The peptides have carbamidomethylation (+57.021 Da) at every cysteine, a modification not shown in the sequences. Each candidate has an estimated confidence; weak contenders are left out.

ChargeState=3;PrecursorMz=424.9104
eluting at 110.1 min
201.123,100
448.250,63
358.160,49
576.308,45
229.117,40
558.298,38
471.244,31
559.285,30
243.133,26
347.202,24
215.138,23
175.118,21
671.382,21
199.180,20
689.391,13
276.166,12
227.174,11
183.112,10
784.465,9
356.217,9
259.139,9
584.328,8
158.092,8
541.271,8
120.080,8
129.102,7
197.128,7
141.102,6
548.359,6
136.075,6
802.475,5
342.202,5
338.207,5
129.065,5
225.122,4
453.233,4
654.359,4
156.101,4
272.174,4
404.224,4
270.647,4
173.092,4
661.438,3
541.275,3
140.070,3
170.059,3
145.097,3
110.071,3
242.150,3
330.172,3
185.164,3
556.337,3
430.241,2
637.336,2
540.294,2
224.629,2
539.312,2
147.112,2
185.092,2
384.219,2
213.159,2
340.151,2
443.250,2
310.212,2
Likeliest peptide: DLELLIQTATR - firm
Formula: C55H97N15O19 | Monoisotopic mass: 1271.7085 Da | Precursor error: +0.7 ppm | From protein: Nucleobindin-1 (NUCB1, Q02818) | Protein positions: 153-163 | Neutral mass: 1271.709 Da | Order not shown by the fragments: D1-L2
Labelled peaks: 145.097 int TA-CO | 158.092 y1-NH3 | 173.092 int TA | 175.118 y1 | 199.180 int LL-CO | 201.123 a2 | 215.138 int LE-CO | 224.629 y4²⁺ | 225.122 int LE-H2O | 227.174 int LL | 229.117 b2 | 242.150 int IQ | 243.133 int LE | 259.139 y2-NH3 | 276.166 y2 | 338.207 int LEL-H2O | 340.151 b3-H2O | 347.202 y3 | 356.217 int LEL | 358.160 b3 | 430.241 y4-H2O | 443.250 a4 | 448.250 y4 | 453.233 b4-H2O | 471.244 b4 | 558.298 y5-H2O | 559.285 y5-NH3 | 576.308 y5 | 584.328 b5 | 671.382 y6-H2O | 689.391 y6 | 784.465 y7-H2O | 802.475 y7

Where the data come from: Species sampled: Homo sapiens. Conditions of this sample: strain: LN308 glioblastoma cell line; material: conditioned medium (secretome); medium: serum-free DMEM; extract: ethanol-precipitated proteins, tryptic digest. Digestion was done with trypsin. Instrument | Q Exactive.